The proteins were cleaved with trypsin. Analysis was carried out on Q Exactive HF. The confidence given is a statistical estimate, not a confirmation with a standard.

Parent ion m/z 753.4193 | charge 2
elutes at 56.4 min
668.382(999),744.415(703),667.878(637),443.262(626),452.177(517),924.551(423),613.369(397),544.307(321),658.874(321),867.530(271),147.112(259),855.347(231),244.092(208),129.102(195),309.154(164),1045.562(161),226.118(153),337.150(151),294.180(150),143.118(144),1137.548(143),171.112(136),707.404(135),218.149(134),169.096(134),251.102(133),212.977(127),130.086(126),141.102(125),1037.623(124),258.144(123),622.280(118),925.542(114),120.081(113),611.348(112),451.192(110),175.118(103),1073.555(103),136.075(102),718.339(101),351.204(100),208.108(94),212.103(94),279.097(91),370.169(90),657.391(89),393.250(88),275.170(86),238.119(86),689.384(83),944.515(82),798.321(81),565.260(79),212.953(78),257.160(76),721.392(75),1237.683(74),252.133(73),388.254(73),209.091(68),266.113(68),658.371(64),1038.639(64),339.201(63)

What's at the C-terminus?
K, lysine.

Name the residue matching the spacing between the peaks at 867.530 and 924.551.
Delta = 57.021; match: glycine (G) (residue mass 57.021).

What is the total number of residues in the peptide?
Length: 15 residues.

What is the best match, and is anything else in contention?
QPGADLGPLITPQAK [0.99]

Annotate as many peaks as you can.
* 744.415 = prec-H2O²⁺
* 443.262 = y4
* 452.177 = b5-NH3
* 924.551 = y9
* 544.307 = y5
* 867.530 = y8
* 147.112 = y1
* 244.092 = GAD internal
* 129.102 = y1-H2O
* 1045.562 = b11-H2O
* 226.118 = b2
* 337.150 = b4-NH3
* 143.118 = LG-CO internal
* 171.112 = LG internal
* 218.149 = y2
* 130.086 = y1-NH3
* 1037.623 = y10
* 622.280 = b7-NH3
* 451.192 = b5-H2O
* 208.108 = b2-H2O
* 657.391 = y6
* 689.384 = y14²⁺
* 944.515 = b10-H2O
* 565.260 = b6-NH3
* 209.091 = b2-NH3
* 266.113 = b3-NH3